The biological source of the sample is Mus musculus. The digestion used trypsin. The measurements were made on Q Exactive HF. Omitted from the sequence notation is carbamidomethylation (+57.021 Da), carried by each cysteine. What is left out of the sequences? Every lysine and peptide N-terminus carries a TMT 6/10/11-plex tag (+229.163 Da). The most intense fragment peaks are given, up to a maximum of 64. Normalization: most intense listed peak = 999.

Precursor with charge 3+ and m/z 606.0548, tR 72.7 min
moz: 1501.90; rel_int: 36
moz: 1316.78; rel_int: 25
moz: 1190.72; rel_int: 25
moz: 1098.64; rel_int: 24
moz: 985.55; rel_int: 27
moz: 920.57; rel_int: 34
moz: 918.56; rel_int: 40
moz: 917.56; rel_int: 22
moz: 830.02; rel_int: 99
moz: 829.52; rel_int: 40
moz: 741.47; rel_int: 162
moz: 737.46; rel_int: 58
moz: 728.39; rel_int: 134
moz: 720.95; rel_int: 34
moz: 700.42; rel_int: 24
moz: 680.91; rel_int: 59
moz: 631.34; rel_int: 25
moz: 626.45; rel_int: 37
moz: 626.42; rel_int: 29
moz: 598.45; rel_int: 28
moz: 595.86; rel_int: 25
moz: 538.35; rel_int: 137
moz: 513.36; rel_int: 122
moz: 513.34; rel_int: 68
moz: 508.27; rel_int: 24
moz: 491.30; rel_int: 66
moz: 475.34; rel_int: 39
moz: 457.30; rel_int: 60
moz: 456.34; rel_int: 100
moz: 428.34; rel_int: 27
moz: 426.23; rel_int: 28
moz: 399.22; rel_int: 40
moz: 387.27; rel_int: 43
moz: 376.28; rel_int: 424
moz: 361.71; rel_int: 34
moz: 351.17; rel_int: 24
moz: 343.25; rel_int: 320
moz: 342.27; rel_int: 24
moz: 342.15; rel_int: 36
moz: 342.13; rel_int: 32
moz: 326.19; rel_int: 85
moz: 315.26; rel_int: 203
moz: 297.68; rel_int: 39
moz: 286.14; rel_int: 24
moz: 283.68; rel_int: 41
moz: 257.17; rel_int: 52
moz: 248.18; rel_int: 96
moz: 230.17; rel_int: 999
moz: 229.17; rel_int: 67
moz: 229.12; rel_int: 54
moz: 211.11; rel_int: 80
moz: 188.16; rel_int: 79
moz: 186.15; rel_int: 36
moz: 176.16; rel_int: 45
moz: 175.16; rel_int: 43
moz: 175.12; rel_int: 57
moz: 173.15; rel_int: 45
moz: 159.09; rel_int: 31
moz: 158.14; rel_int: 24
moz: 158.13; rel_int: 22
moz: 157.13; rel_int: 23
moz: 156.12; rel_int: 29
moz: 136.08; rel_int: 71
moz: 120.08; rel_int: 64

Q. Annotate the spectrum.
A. 376.28 (y1) | 491.30 (y2) | 538.35 (y5^2) | 1190.72 (y6) | 595.86 (y6^2) | 680.91 (y8^2) | 737.46 (y9^2) | 343.25 (b1) | 456.34 (b2) | 513.36 (b3) | 626.45 (b4) | 741.47 (b5) | 720.95 (b9^2) | 315.26 (a1) | 428.34 (a2) | 598.45 (a4) | 286.14 (internal GID) | 399.22 (internal IGID) | 700.42 (internal DINK) | 230.17 (whole tag)

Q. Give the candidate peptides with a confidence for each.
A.
1. IIGIDINKDK - 99%